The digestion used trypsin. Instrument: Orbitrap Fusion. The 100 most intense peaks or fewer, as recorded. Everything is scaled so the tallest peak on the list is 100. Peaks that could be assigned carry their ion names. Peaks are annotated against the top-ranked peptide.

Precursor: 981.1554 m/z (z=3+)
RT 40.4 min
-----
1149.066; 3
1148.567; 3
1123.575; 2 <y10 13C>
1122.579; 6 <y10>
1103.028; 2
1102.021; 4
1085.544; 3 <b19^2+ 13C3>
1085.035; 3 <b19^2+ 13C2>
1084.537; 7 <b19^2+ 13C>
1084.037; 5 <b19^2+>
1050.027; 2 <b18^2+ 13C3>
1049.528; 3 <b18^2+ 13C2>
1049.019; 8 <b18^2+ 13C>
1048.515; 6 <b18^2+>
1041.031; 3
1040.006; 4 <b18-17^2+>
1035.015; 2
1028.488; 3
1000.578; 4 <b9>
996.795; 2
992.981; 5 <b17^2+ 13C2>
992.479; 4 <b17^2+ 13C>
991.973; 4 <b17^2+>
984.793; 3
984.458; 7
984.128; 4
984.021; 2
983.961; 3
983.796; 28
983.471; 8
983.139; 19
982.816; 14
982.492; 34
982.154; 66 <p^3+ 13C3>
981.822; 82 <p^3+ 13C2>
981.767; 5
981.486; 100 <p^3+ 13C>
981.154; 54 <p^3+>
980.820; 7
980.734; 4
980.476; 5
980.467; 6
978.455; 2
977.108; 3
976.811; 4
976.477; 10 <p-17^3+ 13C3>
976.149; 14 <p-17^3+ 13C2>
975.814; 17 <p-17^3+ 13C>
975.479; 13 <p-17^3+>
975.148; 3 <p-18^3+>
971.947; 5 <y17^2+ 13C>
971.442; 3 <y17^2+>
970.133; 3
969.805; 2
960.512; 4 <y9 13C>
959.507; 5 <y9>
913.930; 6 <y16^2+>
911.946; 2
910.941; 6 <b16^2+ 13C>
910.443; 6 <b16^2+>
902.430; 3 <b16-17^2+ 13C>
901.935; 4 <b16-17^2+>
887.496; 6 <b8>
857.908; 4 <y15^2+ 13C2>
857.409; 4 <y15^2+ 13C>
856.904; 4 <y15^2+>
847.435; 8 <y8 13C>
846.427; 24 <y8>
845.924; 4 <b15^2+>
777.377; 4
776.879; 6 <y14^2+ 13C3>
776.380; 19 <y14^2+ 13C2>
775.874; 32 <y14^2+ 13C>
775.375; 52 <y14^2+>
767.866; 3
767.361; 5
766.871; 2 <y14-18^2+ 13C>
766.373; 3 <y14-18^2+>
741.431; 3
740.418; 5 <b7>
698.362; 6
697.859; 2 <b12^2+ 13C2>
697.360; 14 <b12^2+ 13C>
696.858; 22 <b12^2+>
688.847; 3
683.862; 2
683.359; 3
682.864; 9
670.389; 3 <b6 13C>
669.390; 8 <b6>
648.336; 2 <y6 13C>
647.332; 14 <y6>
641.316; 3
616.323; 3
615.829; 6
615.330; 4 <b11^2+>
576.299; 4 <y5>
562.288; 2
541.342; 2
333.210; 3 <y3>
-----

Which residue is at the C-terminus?
K (lysine).

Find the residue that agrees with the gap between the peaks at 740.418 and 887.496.
The observed gap, 147.078, agrees with the residue mass of phenylalanine (F), 147.068.

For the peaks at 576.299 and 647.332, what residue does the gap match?
The peaks are 71.033 apart, matching alanine (A) with residue mass 71.037.

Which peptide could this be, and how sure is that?
ALDKLQAFIDNYPNSEYLAQANESVK
Conf.: 0.99

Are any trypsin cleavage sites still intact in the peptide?
1, located after K4.